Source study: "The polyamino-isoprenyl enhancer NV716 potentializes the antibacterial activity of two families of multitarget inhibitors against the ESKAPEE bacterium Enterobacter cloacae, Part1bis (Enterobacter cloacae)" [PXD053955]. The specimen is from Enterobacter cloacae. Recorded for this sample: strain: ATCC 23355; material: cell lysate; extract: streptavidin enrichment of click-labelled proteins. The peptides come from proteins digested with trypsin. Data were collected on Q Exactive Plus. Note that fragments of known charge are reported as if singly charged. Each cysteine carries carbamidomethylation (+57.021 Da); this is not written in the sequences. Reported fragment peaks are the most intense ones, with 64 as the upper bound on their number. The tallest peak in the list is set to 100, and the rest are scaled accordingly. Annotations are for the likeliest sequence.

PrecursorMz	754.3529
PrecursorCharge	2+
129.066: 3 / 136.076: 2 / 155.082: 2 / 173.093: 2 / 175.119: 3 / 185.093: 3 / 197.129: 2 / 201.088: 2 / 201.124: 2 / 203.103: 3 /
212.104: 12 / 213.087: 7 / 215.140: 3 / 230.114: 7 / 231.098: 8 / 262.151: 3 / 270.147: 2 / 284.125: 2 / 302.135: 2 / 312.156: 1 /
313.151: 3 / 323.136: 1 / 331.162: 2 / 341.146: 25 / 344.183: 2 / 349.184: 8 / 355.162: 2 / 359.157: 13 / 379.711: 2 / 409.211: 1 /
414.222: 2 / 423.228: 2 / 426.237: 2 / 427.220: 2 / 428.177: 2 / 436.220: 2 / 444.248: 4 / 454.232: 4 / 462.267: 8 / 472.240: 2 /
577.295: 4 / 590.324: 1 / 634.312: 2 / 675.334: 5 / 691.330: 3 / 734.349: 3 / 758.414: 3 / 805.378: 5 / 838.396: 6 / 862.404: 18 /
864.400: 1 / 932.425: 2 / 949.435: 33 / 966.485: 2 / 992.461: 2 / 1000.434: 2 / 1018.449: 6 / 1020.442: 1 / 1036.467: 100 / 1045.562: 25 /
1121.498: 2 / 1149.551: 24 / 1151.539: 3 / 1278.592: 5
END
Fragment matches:
129.07	b(2)
155.08	AT-18 internal
173.09	AT internal
175.12	y(1)
201.12	IS internal
203.10	TE-28 internal
212.10	b(3)-18
213.09	TE-18 internal
230.11	b(3)
231.10	TE internal
262.15	y(2)
284.13	ATE-18 internal
302.14	ATE internal
331.16	a(4)
341.15	b(4)-18
344.18	TEI internal
349.18	y(3)
359.16	b(4)
444.25	a(5)
454.23	b(5)-18
462.27	y(4)
472.24	b(5)
577.30	y(5)
805.38	y(7)
862.40	y(8)
949.44	y(9)
1018.45	y(10)-18
1036.47	y(10)
1149.55	y(11)
1278.59	y(12)
First choice: GATEISSGNNDLSSR
Posterior probability: 99%
Modified residues: none
Bonds covered: 12 of 14
Measured neutral mass: 1506.691 Da
Order taken from the database: G1-A2